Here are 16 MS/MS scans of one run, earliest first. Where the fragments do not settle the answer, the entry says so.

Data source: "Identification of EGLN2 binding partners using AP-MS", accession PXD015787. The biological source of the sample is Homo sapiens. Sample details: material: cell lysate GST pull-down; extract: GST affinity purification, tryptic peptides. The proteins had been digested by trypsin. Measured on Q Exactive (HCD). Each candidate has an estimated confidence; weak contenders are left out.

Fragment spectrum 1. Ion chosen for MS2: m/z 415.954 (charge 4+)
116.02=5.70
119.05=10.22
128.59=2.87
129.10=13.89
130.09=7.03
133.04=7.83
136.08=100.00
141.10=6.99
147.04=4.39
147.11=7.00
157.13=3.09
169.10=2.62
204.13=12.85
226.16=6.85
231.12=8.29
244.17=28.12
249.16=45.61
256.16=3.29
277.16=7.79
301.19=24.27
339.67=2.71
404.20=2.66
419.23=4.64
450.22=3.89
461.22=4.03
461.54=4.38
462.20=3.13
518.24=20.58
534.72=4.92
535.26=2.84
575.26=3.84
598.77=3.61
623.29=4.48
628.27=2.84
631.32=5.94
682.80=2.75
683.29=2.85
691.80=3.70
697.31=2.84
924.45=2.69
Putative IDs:
1) YIADK(cam)HNMLGGC(cam)PK [0.25]
2) YIADKH(cam)NMLGGC(cam)PK [0.25]
3) YIAD(cam)KHNMLGGC(cam)PK [0.15]
4) (cam)-YIADKHNMLGGC(cam)PK [0.10]
The peaks do not settle the modification site.
Assignments under the best match: y1-H2O 129.10; y1-NH3 130.09; immonium C(cam) 133.04; immonium Y 136.08; y1 147.11; y2-H2O 226.16; y2 244.17; a2 249.16; b2 277.16; y3 404.20; b7++ 450.22; y4 461.22; y5 518.24; y6 631.32

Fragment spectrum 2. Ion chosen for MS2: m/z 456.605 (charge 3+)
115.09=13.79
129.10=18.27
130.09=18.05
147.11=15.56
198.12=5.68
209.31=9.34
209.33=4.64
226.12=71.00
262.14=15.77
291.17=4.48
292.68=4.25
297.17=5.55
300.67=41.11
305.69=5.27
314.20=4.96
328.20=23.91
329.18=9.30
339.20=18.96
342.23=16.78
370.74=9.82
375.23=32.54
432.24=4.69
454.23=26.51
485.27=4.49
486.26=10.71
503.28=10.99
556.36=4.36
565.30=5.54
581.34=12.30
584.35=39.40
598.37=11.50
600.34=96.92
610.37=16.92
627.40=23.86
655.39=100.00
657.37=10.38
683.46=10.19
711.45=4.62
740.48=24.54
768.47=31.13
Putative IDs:
1) (cam)-KRIEAIPQIDK [0.55]
2) K(cam)RIEAIPQIDK [0.10]
The peaks do not settle the modification site.
Assignments under the best match: y1-H2O 129.10; y1-NH3 130.09; y1 147.11; int(PQ-CO) 198.12; int(PQ) 226.12; y2 262.14; b4++ 292.68; y5++ 300.67; b5++ 328.20; int(IPQ) 339.20; y3 375.23; int(PQID) 454.23; y4-NH3 486.26; y4 503.28; a4 556.36; b4 584.35; y5 600.34; a5 627.40; b5 655.39; a6 740.48; b6 768.47

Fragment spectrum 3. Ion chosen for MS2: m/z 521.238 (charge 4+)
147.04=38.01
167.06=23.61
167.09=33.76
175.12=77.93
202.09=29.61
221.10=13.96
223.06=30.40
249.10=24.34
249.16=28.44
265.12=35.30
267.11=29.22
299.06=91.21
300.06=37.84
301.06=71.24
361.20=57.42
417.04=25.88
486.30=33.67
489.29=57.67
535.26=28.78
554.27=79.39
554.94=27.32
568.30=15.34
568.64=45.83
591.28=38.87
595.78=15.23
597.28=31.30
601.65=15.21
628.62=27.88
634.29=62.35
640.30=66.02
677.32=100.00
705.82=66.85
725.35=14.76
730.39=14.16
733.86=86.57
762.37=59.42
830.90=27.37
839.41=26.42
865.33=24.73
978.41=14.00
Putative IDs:
1) YEEH(cam)LYERDEGDKWR [0.40]
2) (cam)-YEEHLYERDEGDKWR [0.20]
The peaks do not settle the modification site.
Assignments under the best match: y1 175.12; a2 265.12; y2 361.20; y3 489.29; y12+++ 554.27; y9++ 595.78; y13+++ 597.28; y14+++ 640.30; y10++ 677.32; y11++ 733.86; y12++ 830.90

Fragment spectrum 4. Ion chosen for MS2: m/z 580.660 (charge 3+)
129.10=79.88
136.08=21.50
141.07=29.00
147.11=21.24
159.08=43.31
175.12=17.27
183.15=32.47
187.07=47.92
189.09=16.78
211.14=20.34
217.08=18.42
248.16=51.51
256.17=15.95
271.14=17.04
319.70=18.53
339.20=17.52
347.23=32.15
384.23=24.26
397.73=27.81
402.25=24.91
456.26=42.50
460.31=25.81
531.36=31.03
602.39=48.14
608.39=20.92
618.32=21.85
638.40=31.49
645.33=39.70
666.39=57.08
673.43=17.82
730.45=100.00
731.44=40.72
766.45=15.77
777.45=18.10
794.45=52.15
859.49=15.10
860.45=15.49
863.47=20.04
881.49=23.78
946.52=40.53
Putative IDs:
1) GELRPLQSEGAAALVTK [0.99]
PTMs: none
Assignments: y1-H2O 129.10; y1 147.11; a2 159.08; int(PL-CO) 183.15; b2 187.07; int(SE-CO) 189.09; int(PL) 211.14; int(SE) 217.08; y2 248.16; int(AAL) 256.17; int(GAAA) 271.14; int(PLQ) 339.20; y3 347.23; b7++ 397.73; b4 456.26; y4 460.31; y6 602.39; a6 638.40; b6 666.39; y7 673.43; y8 730.45; a7 766.45; y15++ 777.45; b7 794.45; y9 859.49; b8-H2O 863.47; b8 881.49; y10 946.52

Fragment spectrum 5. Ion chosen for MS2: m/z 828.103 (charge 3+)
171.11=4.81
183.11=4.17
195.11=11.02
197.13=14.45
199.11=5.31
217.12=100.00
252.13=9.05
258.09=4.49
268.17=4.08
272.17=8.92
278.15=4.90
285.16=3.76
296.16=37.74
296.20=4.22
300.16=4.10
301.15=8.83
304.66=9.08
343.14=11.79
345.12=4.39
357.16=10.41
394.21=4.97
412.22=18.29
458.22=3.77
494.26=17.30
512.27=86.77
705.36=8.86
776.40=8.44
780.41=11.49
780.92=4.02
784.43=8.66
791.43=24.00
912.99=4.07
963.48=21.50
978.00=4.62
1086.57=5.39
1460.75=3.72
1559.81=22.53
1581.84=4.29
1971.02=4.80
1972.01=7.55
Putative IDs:
1) DK(cam)YQLASGQKGVQVPVSQPPTPT [0.20]
2) (cam)-DKYQLASGQKGVQVPVSQPPTPT [0.10]
3) D(cam)KYQLASGQKGVQVPVSQPPTPT [0.10]
The peaks do not settle the modification site.
Assignments under the best match: int(PP) 195.11; int(VP) 197.13; y2-H2O 199.11; y2 217.12; int(PPT-H2O) 278.15; int(GVQ) 285.16; int(PPT) 296.16; int(VPV) 296.20; y3-H2O 300.16; b2 301.15; int(PVSQ) 412.22; y5-H2O 494.26; y5 512.27; b5 705.36; b6 776.40; b14++ 780.41; b17-H2O++ 912.99; b13 1460.75; b14 1559.81; b18 1971.02; b18 M+1 1972.01

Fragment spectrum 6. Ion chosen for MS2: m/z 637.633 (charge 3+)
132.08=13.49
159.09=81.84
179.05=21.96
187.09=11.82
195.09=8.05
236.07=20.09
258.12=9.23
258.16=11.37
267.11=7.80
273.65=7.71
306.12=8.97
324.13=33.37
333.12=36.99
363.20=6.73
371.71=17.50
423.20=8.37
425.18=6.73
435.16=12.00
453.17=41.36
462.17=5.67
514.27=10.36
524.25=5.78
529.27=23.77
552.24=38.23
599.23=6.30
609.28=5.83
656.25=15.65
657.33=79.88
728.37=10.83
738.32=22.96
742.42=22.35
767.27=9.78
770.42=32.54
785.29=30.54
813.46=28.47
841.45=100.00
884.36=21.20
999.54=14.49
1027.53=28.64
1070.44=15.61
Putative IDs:
1) SIRGDQIAWVEGHEPGC(cam) [0.99]
PTMs: carbamidomethylation on C17
Assignments: immonium W 159.09; y1 179.05; int(GH) 195.09; y2 236.07; int(AW) 258.12; int(HE) 267.11; int(EGH-H2O) 306.12; int(EGH) 324.13; y3 333.12; int(VEGH) 423.20; int(EGHE) 453.17; y4 462.17; b9++ 514.27; b5 529.27; y5 599.23; y6 656.25; b6 657.33; a7 742.42; y7-H2O 767.27; b7 770.42; y7 785.29; a8 813.46; b8 841.45; y8 884.36; a9 999.54; b9 1027.53; y9 1070.44

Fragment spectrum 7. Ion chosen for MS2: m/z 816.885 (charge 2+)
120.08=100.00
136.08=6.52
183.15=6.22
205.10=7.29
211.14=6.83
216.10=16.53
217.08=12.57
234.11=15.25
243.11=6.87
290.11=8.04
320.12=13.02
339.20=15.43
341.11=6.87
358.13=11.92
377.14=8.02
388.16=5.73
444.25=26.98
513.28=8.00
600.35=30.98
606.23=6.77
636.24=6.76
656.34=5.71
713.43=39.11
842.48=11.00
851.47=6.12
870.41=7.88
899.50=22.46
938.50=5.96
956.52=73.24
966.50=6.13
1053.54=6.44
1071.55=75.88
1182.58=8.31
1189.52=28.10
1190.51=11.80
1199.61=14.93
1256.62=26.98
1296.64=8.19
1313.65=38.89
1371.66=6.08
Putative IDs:
1) DGFGGQDGGELRPLQS [0.99]
PTMs: none
Assignments: immonium F 120.08; int(PL-CO) 183.15; int(GF) 205.10; int(PL) 211.14; y2-H2O 216.10; y2-NH3 217.08; y2 234.11; int(GGQ) 243.11; b3 320.12; int(PLQ) 339.20; int(GGQD) 358.13; b4 377.14; y4 444.25; y5 600.35; y6 713.43; y7 842.48; y8 899.50; y9-H2O 938.50; y9 956.52; y10-H2O 1053.54; y10 1071.55; y11-NH3 1182.58; b12 1189.52; y11 1199.61; y12 1256.62; y13-NH3 1296.64; y13 1313.65

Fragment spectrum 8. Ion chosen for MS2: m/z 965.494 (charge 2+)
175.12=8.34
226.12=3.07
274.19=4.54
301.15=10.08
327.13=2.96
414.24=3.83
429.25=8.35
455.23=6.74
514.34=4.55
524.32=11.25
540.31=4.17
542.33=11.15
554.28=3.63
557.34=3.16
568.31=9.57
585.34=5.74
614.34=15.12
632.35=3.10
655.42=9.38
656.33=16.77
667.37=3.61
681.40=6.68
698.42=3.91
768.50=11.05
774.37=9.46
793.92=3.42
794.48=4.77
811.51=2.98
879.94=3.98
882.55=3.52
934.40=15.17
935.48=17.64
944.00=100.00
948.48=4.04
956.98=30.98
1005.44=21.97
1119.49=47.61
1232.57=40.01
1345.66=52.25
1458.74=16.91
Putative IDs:
1) (carb)-KGDKILLNAC(cam)C(cam)PGWVR [0.80]
2) K(carb)GDKILLNAC(cam)C(cam)PGWVR [0.05]
The peaks do not settle the modification site.
Assignments under the best match: y1 175.12; y2 274.19; int(GDK) 301.15; b3-NH3 327.13; int(GDKI) 414.24; b4-NH3 455.23; a5 557.34; b5-NH3 568.31; b5 585.34; y5 614.34; b6-NH3 681.40; b6 698.42; y6 774.37; y13++ 793.92; b7-NH3 794.48; b7 811.51; y15++ 879.94; y7 934.40; prec-NH3++ 956.98; y8 1005.44; y9 1119.49; y10 1232.57; y11 1345.66; y12 1458.74

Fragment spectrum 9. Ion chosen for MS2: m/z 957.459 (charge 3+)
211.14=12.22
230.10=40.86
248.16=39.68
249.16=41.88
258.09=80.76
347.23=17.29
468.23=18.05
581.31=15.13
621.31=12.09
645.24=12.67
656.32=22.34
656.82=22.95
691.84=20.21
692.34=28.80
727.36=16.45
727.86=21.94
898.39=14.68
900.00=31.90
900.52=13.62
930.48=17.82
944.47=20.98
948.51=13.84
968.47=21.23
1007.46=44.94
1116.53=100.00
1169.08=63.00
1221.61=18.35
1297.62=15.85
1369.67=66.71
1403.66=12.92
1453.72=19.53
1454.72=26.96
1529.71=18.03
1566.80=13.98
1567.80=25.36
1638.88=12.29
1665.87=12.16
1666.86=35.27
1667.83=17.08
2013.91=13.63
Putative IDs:
1) YLPC(cam)PLLPSYHC(cam)PGVPSEASAGSGTPR [0.60]
Assignments: a2 249.16; int(LPC(cam)P) 468.23; int(PC(cam)PLL) 581.31; y20++ 1007.46; y12 1116.53; y23++ 1169.08; y25++ 1297.62; y15 1369.67; y16 1529.71; y20 2013.91

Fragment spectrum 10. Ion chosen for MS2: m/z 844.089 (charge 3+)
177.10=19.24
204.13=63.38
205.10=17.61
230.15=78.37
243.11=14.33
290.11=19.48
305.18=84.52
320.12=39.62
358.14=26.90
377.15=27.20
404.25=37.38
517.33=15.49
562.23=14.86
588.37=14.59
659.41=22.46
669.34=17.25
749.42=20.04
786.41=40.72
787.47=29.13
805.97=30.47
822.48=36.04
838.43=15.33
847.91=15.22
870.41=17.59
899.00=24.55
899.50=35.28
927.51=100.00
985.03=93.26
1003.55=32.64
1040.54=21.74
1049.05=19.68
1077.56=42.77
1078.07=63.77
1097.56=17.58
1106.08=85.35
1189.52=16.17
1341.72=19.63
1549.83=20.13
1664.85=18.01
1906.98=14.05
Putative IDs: no reliable match

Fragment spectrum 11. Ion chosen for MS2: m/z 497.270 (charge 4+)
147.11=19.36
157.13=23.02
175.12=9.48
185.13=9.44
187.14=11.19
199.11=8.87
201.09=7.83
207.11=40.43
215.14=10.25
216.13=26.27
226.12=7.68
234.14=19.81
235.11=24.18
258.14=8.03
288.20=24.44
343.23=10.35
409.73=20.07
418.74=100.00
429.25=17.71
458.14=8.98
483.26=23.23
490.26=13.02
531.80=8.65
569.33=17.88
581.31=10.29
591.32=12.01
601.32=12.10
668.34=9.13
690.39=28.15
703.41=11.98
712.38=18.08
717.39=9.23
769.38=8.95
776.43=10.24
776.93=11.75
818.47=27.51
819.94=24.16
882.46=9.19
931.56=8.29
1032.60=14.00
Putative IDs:
1) IAYSKDFETLKVD(-h2o)FLSK [0.70]
2) IAYSKDFETLKVDFLS(-h2o)K [0.15]
The peaks do not settle the modification site.
Assignments under the best match: y1 147.11; a2 157.13; b2 185.13; y2-H2O 216.13; y2 234.14; int(TLK) 343.23; y5 591.32; y15+++ 601.32; y6 690.39; y12++ 712.38; y13++ 776.43; y13++ M+1 776.93; y7 818.47; y14++ 819.94; y8 931.56; y9 1032.60

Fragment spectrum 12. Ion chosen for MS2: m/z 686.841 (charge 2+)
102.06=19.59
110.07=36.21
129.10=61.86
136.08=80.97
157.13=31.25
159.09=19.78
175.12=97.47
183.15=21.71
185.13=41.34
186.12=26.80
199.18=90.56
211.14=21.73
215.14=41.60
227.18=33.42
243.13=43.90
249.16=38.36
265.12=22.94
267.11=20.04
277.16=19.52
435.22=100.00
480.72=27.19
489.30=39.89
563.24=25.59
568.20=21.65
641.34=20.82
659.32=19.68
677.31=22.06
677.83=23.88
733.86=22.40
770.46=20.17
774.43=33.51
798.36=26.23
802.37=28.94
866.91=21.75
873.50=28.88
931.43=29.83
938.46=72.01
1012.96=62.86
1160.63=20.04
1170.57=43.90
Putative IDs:
1) LALDYIVPC(cam)MR + a sodium ion in place of a proton (+21.982 Da) (site open) [0.40]
Assignments: immonium Y 136.08; a2 157.13; y1 175.12; b2 185.13; b4 435.22; y4 563.24; y7 938.46

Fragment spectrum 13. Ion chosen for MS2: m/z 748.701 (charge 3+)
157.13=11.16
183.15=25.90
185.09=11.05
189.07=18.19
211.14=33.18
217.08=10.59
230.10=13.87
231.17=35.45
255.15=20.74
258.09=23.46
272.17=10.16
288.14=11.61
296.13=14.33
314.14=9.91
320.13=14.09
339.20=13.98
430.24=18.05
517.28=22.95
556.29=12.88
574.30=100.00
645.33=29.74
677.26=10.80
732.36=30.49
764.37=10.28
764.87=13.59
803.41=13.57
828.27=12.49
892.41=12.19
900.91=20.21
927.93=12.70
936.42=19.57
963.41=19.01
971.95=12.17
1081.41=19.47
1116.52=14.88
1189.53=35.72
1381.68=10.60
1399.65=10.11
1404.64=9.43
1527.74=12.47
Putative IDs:
1) DGFGGQDGGELRPLQSEGAAALV [0.90]
PTMs: none
Assignments: y2 231.17; b3 320.13; int(PLQ) 339.20; b7 677.26; b15++ 764.37; b15++ M+1 764.87; b18-NH3++ 892.41; b18++ 900.91; b19-NH3++ 927.93; b19++ 936.42; b20++ 971.95; b12 1189.53; b14-H2O 1381.68; b14 1399.65; b15 1527.74

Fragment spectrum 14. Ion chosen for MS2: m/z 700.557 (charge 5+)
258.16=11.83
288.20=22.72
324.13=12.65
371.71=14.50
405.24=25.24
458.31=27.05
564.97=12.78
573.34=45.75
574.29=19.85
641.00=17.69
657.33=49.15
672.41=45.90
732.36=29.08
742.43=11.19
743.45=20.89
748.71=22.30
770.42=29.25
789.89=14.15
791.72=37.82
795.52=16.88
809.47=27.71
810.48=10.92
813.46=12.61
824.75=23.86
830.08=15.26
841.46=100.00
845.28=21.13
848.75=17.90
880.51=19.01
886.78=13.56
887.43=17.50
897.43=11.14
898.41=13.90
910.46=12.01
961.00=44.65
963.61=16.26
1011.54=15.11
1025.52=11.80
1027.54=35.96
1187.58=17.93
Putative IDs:
1) SIRGDQIAWVEGHEP(ox)GC(cam)RS(-h2o)IGALMAHVDAVIR [0.30]
2) SIRGDQIAWVEGHEPGC(cam)RS(-h2o)IGALM(ox)AHVDAVIR [0.05]
The peaks do not settle the modification site.
Assignments under the best match: y2 288.20; int(EGH) 324.13; y7++ 405.24; y4 458.31; y5 573.34; y18+++ 641.00; b6 657.33; y6 672.41; a7 742.43; y21+++ 748.71; b7 770.42; b14++ 789.89; y22+++ 791.72; y7 809.47; a8 813.46; y23+++ 824.75; b23+++ 830.08; b8 841.46; y8 880.51; y24+++ 886.78; b25+++ 897.43; y25+++ 910.46; y18++ 961.00; y9 1011.54; y19++ 1025.52; b9 1027.54

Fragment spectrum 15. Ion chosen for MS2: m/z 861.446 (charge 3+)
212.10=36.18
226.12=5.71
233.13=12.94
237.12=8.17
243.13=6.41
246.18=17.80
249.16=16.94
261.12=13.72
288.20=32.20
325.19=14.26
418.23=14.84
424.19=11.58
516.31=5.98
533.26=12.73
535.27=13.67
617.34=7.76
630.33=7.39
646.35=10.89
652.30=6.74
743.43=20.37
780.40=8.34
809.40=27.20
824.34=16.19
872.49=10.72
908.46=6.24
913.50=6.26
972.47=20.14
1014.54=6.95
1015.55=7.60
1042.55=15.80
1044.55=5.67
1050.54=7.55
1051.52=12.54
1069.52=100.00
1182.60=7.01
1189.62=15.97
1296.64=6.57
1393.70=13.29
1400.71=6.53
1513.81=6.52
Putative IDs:
1) N(-nh3)KKFELGLEFPNLPYYIDGDVK [0.60]
Assignments: int(PN) 212.10; b2 226.12; int(PY-CO) 233.13; int(EL) 243.13; y2 246.18; int(PY) 261.12; int(PNL) 325.19; y4 418.23; int(PYY) 424.19; y5 533.26; y9++ 535.27; b5 630.33; y6 646.35; int(PYYID) 652.30; y7 809.40; b8 913.50; y8 972.47; b9 1042.55; y9-H2O 1051.52; y9 1069.52; y10 1182.60; b10 1189.62; y11 1296.64; y12 1393.70; b12 1400.71; b13 1513.81

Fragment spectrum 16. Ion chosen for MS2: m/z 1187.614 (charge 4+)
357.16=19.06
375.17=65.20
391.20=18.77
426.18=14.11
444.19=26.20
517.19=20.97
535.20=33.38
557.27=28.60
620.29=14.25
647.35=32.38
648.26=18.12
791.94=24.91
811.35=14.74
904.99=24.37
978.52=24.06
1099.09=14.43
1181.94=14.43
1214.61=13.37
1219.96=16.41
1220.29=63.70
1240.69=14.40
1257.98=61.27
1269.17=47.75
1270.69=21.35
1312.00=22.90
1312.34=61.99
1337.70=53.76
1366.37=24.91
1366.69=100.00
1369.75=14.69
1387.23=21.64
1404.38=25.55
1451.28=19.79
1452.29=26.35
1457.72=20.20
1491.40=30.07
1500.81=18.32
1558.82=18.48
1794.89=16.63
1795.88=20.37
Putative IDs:
1) C(cam)ITC(cam)IYYLNQNWDVKVHGGLLQIFPEGRPVVANIEPLFDR at M+3 [0.85]
PTMs: carbamidomethylation on C1 and carbamidomethylation on C4
Assignments: b3-H2O 357.16; b3 375.17; int(YLN) 391.20; b4-H2O 517.19; b4 535.20; y5 647.35; y14++ 791.94; b6 811.35; y16++ 904.99; y17++ 978.52; y19++ 1099.09; y22++ 1240.69; b35+++ 1366.69; y12 1369.75